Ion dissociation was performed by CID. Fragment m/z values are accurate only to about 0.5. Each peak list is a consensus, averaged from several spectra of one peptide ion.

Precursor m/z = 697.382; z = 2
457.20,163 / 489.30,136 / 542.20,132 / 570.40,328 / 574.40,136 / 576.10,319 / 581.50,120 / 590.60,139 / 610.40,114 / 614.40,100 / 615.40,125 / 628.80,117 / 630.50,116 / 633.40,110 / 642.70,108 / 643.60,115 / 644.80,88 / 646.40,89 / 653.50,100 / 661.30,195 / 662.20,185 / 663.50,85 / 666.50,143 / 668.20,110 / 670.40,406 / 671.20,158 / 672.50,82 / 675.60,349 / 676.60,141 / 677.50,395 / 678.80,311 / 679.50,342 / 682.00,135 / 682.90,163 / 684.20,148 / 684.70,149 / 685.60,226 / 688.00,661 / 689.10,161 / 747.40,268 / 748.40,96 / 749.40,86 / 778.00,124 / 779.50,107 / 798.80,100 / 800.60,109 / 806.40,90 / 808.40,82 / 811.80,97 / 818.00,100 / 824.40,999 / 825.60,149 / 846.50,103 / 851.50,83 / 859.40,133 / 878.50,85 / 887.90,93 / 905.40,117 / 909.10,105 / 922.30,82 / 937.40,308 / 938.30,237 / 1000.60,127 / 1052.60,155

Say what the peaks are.
489.30 = y4 | 576.10 = y5 | 677.50 = y6 | 824.40 = y7 | 937.40 = y8 | 1052.60 = y9 | 457.20 = b4 | 570.40 = b5 | 905.40 = b8 | 1000.60 = b9-H2O | 542.20 = a5 | 688.00 = p-H2O++ | 825.60 = y7 M+1

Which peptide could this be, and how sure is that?
LDLDIFTSIQTK
Chance of being right: 99%
Alternative assignments: none in contention

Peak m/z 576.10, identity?
The peak at m/z 576.10 is y5: the last 5 residues (SIQTK), charge 1+.

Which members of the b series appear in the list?
b4, b5 and b8.

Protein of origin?
Uncharacterized WD repeat-containing protein C12G12.01c (SPAC12G12.01c, Q09866), residues 513 to 524.

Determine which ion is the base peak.
The signal at m/z 824.40 is annotated y7: the last 7 residues (FTSIQTK), charge 1+.